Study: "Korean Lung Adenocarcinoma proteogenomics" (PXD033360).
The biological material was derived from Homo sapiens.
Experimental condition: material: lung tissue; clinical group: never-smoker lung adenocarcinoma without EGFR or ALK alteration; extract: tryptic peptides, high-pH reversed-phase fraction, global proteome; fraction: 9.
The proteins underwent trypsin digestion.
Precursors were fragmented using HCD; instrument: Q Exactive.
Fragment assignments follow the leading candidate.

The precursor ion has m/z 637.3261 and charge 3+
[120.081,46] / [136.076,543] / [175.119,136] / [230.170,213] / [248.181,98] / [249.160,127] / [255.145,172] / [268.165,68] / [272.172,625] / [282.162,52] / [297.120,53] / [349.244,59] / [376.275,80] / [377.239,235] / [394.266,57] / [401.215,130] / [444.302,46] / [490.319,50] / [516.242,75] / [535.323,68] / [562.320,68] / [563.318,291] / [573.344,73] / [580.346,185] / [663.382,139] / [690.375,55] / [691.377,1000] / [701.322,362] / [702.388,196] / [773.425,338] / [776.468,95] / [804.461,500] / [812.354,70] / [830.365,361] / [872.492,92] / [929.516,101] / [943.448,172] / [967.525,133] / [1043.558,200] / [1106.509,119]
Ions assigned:
* 175.119 = y1 +R
* 272.172 = y2 +P
* 401.215 = y3 +E
* 516.242 = y4 +D
* 701.322 = y6 +GQ
* 830.365 = y7 +E
* 943.448 = y8 +I
* 1106.509 = y9 +Y
* 377.239 = b1 +(+229.16)-F
* 563.318 = b2 +W
* 691.377 = b3 +Q
* 804.461 = b4 +I
* 967.525 = b5 +Y
* 255.145 = y2-17
* 812.354 = y7-18
* 349.244 = a1
* 535.323 = a2
* 663.382 = a3
* 776.468 = a4
* 120.081 = imm. F
* 136.076 = imm. Y
* 230.170 = whole tag
Ranking: {"(+229.16)-FWQIYIEGQDEPR": "confident"}
Mods: a TMT 6/10/11-plex tag on the N-terminus
Elemental formula: C86[13C]4H129N20[15N]O25
Calculated mass: 1908.9573 Da
Precursor mass error: -0.4 ppm
Intensity explained: 74%
Backbone bonds with an ion: 11 of 12
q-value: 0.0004
From protein: Enhancer of mRNA-decapping protein 4 (EDC4, Q6P2E9)
Protein positions: 323-335
Protein's organism: Homo sapiens
Measured neutral mass: 1908.956 Da
Residues whose order the peaks leave open: G8-Q9